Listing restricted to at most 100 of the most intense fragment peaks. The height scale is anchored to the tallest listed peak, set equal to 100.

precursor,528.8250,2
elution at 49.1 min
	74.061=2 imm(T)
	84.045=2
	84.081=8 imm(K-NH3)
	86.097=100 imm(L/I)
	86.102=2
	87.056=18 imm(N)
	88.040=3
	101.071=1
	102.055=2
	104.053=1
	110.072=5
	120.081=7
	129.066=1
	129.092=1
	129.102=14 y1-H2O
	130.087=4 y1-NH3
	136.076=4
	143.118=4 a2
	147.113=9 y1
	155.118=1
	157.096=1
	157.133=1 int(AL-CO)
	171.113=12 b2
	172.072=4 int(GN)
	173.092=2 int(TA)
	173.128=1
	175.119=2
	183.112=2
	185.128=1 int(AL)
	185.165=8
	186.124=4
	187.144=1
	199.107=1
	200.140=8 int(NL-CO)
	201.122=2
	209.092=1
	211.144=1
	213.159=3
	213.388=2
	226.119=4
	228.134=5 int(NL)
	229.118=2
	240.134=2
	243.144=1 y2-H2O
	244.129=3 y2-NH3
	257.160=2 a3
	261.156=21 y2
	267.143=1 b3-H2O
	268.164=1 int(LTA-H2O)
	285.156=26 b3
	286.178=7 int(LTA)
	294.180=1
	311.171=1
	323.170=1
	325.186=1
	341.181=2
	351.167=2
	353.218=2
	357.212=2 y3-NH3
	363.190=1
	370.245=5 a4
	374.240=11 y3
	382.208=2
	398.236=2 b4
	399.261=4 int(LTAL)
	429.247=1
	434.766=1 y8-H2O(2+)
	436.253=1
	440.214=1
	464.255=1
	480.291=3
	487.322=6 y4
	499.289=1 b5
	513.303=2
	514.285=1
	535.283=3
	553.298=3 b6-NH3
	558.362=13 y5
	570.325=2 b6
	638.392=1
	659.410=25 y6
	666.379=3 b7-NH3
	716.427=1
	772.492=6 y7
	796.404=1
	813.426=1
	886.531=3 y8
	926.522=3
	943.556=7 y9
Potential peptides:
1. LGNLTALINK, 99%
Molecular formula: C47H85N13O14; Calculated monoisotopic mass: 1055.6339 Da; Mass error: +1.5 ppm; Matched intensity: 77%; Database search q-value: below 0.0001; Order not shown by the fragments: none

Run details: The sample derives from Maribacter sp. MAR_2009_72. Conditions of this sample: strain: MAR_2009_72 (DSM 29384); material: cells; medium: HaHa_100V with 0.3 g/L casamino acids; treatment: galactose; dose: 2 g/L; time: harvest at OD600 0.25. The proteins underwent trypsin digestion. Measured on Q Exactive HF (HCD).